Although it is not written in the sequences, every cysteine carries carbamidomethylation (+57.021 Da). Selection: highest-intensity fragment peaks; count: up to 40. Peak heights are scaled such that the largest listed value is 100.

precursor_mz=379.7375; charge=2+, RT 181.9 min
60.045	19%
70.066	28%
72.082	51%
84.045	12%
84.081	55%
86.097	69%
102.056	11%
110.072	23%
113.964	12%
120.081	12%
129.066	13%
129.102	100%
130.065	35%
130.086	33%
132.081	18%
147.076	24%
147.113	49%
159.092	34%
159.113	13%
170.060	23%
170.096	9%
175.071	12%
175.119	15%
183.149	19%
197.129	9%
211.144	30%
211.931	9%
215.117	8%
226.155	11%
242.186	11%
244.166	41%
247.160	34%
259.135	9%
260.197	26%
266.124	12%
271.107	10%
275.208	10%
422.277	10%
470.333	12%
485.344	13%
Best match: SSVLKPK
How sure: 0.90
Modified residues: none
Bonds covered: 4 of 6
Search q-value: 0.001
Neutral mass: 757.460 Da
Marked peaks:
* 129.102 = y1-H2O+
* 86.097 = imm L/I
* 84.081 = imm K-NH3
* 72.082 = imm V
* 147.113 = y1+
* 244.166 = y2+
* 130.086 = y1-NH3+
* 70.066 = imm P
* 147.076 = a2+
* 60.045 = a1+
* 485.344 = y4+
* 175.071 = b2+
* 226.155 = y2-H2O+

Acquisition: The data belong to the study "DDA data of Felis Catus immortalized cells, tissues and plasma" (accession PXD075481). The analysed material came from Felis catus. Sample conditions: material: brain tissue; health: healthy. Proteolytic enzyme: trypsin. The instrument was Q Exactive HF, and the fragmentation method was HCD.